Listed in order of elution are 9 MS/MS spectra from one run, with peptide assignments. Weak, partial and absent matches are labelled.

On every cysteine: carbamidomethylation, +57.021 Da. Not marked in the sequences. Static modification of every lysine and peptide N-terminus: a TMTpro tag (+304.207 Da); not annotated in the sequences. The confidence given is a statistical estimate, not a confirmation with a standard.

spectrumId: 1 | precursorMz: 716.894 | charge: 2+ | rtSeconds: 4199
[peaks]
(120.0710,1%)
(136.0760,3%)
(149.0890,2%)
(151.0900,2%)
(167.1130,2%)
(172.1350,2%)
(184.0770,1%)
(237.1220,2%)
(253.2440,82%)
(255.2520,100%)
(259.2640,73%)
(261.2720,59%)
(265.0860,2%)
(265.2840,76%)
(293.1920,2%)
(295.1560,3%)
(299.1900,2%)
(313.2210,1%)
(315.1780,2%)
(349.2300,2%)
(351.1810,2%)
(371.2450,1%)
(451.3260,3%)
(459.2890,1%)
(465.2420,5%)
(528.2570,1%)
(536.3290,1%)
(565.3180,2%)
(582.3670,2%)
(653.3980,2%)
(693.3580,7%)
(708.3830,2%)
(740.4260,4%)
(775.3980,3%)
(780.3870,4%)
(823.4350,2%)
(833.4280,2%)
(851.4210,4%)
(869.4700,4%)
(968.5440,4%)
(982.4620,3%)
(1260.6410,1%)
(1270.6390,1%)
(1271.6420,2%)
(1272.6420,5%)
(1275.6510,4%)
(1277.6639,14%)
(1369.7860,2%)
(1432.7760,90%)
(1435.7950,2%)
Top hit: CVESAMK, 0.90
Measured neutral mass: 1431.773 Da
Ion assignments: 451.33 y1; 582.37 y2; 653.40 y3; 740.43 y4; 869.47 y5; 968.54 y6; 465.24 b1; 693.36 b3; 780.39 b4; 851.42 b5; 982.46 b6; 833.43 b5-H2O; 536.33 a2; 823.44 a5; 708.38 parent-NH3^2; 1432.78 parent

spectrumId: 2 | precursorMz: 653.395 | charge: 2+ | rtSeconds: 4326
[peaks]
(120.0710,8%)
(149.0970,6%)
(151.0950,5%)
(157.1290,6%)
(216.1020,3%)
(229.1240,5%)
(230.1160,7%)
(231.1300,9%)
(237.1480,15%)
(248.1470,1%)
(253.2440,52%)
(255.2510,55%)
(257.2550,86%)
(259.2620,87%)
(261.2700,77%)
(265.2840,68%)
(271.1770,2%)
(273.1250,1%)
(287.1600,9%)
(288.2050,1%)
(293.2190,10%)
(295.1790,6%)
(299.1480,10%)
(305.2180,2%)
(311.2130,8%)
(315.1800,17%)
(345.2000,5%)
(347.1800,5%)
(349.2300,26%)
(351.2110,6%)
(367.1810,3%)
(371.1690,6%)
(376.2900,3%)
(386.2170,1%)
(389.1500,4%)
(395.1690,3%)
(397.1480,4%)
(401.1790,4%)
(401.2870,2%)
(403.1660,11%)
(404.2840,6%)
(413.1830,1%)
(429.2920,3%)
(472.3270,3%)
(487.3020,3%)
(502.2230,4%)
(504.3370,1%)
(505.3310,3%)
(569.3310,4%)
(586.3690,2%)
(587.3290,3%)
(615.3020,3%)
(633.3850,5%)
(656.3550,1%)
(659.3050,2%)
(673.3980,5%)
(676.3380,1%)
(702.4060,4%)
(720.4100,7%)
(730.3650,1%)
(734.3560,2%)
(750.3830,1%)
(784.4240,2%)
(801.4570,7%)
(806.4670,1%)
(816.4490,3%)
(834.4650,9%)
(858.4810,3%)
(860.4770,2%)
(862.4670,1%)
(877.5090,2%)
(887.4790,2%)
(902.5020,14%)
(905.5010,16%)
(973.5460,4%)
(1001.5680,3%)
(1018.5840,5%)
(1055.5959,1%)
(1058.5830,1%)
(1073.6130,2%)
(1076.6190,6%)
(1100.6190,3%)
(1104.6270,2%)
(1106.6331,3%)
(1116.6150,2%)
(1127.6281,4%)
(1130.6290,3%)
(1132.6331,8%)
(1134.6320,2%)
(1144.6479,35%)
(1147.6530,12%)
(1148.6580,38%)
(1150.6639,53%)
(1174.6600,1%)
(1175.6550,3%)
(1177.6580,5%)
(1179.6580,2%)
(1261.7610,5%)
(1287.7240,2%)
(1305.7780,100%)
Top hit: VTQSNAILR, 0.90
Measured neutral mass: 1304.775 Da
Ion assignments: 288.21 y2; 401.29 y3; 472.33 y4; 586.37 y5; 673.40 y6; 801.46 y7; 902.50 y8; 404.28 b1; 505.33 b2; 633.39 b3; 720.41 b4; 834.47 b5; 905.50 b6; 1018.58 b7; 271.18 y2-NH3; 784.42 y7-NH3; 702.41 b4-H2O; 816.45 b5-H2O; 887.48 b6-H2O; 1001.57 b7-NH3; 376.29 a1; 806.47 a5; 877.51 a6; 1305.78 parent

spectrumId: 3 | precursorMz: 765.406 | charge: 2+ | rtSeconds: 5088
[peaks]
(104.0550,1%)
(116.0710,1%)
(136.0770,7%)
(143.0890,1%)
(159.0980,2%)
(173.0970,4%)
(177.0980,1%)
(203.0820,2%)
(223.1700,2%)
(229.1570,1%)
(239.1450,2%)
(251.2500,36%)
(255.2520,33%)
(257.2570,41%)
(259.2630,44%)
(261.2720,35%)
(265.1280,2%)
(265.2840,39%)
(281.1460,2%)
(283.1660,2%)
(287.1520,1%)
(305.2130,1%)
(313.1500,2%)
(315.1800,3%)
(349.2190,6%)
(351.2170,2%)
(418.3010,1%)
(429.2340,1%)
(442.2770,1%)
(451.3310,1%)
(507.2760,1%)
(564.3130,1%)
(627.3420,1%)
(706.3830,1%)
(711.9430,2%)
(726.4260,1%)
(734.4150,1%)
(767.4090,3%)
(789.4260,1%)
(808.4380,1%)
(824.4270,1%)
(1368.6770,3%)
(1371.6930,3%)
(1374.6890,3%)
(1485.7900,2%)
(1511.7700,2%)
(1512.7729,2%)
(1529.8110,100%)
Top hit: GAMAATYSALNR, 0.60
Measured neutral mass: 1528.797 Da
Ion assignments: 824.43 y7; 564.31 b3; 706.38 b5; 789.43 b6-H2O; 1529.81 parent; 104.06 immonium M; 136.08 immonium Y; 305.21 whole tag

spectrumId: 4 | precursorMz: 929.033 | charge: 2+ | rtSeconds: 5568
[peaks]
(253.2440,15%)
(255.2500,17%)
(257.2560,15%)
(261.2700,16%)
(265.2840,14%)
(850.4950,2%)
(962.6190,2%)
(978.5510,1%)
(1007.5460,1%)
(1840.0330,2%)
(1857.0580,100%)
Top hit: EATTSTPLLTSK, 0.60
Measured neutral mass: 1856.051 Da
Ion assignments: 962.62 y6

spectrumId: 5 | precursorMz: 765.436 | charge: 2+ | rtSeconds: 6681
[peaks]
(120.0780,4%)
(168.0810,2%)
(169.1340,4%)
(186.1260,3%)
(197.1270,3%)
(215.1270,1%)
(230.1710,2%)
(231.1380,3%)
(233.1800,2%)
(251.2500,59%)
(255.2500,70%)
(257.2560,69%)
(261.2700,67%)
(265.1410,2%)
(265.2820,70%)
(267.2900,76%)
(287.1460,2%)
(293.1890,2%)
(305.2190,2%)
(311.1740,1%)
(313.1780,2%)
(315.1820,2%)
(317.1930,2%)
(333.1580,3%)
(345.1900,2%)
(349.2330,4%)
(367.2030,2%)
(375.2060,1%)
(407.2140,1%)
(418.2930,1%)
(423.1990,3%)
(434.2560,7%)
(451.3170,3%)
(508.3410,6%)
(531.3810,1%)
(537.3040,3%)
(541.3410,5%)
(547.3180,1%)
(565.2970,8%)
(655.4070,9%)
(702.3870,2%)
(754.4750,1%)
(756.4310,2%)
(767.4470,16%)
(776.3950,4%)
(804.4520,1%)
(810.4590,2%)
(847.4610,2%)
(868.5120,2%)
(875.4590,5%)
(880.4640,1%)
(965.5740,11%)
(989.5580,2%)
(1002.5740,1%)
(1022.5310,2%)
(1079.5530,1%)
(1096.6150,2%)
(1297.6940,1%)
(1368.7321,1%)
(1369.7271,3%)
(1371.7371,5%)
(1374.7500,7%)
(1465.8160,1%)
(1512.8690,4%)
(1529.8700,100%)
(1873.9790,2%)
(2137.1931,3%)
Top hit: EMPNVFGK, 0.90
Measured neutral mass: 1528.857 Da
Ion assignments: 451.32 y1; 508.34 y2; 655.41 y3; 754.48 y4; 868.51 y5; 965.57 y6; 1096.62 y7; 434.26 b1; 565.30 b2; 776.40 b4; 875.46 b5; 1022.53 b6; 1079.55 b7; 537.30 a2; 847.46 a5; 756.43 parent-H2O^2; 1529.87 parent; 120.08 immonium F

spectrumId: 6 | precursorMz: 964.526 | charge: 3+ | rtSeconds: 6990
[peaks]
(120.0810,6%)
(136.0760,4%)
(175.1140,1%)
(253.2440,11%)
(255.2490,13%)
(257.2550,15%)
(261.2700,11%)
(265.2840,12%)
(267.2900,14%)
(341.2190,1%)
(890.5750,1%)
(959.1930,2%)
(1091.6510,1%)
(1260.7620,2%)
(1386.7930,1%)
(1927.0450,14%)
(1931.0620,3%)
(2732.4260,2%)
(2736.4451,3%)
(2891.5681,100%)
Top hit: TVTSFYNQSAIDVAAEKPSVR, 0.60
Measured neutral mass: 2890.556 Da
Ion assignments: 890.58 y5; 1260.76 y9; 2891.57 parent; 120.08 immonium F; 136.08 immonium Y

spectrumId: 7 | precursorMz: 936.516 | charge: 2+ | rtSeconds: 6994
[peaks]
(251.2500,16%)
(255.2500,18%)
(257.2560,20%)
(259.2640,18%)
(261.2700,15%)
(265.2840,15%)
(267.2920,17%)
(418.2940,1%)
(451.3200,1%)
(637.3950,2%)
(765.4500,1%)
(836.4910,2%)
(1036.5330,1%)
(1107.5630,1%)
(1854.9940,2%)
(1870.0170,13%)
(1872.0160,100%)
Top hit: ISEECIAQWK, 0.90
Measured neutral mass: 1871.017 Da
Ion assignments: 451.32 y1; 637.40 y2; 765.45 y3; 836.49 y4; 418.29 b1; 1036.53 b6; 1107.56 b7; 1872.02 parent

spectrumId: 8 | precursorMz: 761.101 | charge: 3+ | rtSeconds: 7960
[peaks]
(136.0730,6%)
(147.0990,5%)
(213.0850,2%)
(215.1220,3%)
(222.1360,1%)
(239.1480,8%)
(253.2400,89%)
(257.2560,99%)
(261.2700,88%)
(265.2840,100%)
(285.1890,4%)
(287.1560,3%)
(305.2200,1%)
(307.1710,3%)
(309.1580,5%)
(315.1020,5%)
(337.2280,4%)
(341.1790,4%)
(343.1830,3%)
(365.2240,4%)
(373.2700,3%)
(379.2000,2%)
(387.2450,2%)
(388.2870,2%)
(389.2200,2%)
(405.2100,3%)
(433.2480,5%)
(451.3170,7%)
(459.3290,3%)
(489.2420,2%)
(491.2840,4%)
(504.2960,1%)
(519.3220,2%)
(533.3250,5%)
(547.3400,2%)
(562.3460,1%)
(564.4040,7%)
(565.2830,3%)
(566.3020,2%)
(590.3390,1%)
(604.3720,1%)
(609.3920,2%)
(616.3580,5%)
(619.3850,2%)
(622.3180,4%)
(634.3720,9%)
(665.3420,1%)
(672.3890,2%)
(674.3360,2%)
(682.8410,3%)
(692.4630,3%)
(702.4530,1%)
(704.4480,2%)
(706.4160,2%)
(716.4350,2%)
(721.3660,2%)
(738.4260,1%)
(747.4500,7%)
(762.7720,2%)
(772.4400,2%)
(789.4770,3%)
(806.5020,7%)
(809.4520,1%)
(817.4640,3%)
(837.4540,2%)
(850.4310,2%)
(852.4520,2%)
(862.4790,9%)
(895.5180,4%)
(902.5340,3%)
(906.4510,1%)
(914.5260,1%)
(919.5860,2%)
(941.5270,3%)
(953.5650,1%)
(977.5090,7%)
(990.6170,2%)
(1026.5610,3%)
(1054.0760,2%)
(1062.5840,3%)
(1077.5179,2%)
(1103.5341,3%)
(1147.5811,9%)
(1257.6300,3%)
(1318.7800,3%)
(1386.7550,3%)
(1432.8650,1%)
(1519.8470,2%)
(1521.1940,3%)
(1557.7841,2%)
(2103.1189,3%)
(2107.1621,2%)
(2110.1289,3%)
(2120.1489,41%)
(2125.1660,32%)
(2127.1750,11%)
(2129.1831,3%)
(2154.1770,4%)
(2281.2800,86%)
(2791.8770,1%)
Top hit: ADMVELLGPRPFAEK, 0.90
Measured neutral mass: 2280.281 Da
Ion assignments: 451.32 y1; 895.52 y5; 1318.78 y9; 716.44 y10^2; 491.28 b2; 622.32 b3; 850.43 b5; 1386.76 b10; 562.35 y2-H2O; 634.37 y3-NH3; 772.44 y11-NH3^2; 2281.28 parent

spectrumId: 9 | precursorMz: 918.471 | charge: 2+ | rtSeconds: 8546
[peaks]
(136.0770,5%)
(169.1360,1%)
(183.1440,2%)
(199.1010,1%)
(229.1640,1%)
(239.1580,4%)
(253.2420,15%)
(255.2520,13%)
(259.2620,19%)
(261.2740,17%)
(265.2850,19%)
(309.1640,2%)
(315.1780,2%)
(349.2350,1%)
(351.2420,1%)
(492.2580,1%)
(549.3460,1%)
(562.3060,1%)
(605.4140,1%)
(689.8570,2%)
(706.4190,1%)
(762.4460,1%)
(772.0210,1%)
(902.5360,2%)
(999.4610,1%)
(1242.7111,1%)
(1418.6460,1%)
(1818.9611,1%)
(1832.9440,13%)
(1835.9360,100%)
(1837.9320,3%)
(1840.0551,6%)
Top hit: LMVNPFAYEEYR, 0.90
Measured neutral mass: 1834.927 Da
Ion assignments: 1418.65 y11; 549.35 b2; 762.45 b4; 1835.94 parent; 136.08 immonium Y

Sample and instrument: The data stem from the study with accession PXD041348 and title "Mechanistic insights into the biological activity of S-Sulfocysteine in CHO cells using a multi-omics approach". The sample was sourced from Cricetulus griseus. Cell pellets lysed in RIPA, reduced/alkylated, on-bead trypsin digestion (KingFisher), TMTpro 16plex labeling, mixed, high-pH reversed-phase fractionation; nanoLC on Aurora C18 column with timsTOF Pro in DDA-PASEF positive mode. Sample conditions: run type: fraction series; strain: CHO-K1 GS; material: cells; extract: tryptic peptides, high pH reversed-phase fraction; fraction: fraction 3. Peptides were produced with trypsin as the protease. Instrument: timsTOF Pro.